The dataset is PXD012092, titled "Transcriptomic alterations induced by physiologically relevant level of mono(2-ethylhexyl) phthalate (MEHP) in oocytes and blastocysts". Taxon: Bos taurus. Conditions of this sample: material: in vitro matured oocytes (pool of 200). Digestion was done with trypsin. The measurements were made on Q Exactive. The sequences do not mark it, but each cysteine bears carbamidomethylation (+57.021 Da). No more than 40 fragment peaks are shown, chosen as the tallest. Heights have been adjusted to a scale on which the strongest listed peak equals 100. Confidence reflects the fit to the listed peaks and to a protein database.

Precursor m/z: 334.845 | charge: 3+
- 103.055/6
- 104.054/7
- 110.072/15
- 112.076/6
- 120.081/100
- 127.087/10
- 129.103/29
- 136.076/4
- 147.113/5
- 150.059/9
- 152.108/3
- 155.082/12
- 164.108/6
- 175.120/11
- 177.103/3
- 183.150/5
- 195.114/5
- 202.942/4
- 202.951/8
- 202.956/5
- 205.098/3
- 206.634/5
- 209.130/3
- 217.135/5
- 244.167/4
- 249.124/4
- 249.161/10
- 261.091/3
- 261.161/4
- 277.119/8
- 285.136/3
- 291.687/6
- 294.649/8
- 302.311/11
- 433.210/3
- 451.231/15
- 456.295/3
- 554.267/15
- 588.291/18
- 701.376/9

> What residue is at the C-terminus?
Arginine (R).

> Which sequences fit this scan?
FGPLHFER
Conf.: 0.99

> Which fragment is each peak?
immonium H = 110.07; immonium F = 120.08; internal-GP-CO = 127.09; internal-GP = 155.08; y1 = 175.12; a2 = 177.10; b2 = 205.10; internal-FE-CO = 249.12; internal-FE = 277.12; internal-HF = 285.14; y4^2 = 294.65; y3 = 451.23; y4 = 588.29; y5 = 701.38

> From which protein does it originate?
Transmembrane protein 134 (TMEM134, Q05B54), residues 33 to 40.

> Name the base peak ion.
m/z 120.081 is labelled immonium F, which refers to the immonium ion of phenylalanine.